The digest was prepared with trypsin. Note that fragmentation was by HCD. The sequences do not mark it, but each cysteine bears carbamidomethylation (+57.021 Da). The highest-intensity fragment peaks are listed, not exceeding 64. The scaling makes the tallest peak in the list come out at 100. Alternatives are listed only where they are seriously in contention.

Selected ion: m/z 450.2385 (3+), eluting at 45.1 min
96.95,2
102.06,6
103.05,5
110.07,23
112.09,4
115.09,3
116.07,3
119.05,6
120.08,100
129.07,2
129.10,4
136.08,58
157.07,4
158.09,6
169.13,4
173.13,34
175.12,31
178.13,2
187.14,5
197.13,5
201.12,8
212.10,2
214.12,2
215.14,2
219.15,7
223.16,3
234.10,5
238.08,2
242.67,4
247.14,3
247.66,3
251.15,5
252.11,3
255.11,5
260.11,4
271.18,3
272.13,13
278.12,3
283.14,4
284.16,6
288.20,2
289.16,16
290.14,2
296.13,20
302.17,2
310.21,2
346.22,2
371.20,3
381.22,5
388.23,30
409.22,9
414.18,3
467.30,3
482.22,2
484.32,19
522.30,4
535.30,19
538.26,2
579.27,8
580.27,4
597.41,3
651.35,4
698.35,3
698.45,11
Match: GTHLLEYFVNR
Assignment confidence: confident, 99%
Not ruled out: none found
Modified residues: none
Theoretical neutral mass: 1347.6935 Da
Share of listed intensity explained: 66%
Backbone bonds with an ion: 8 of 10
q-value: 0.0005
Residues the ladder does not order: G1-H3
Matched peaks: 120.08: imm(F), 136.08: imm(Y), 175.12: y1, 388.23: y3, 110.07: imm(H), 296.13: b3, 535.30: y4, 289.16: y2, 272.13: y2-NH3, 409.22: b4, 219.15: internal-FV-CO, 102.06: imm(E), 158.09: y1-NH3, 251.15: internal-HL, 381.22: a4, 112.09: imm(R-NH3), 522.30: b5, 651.35: b6, 278.12: b3-H2O, 223.16: internal-HL-CO, 371.20: y3-NH3, 698.35: y5, 247.14: internal-FV, 214.12: internal-VN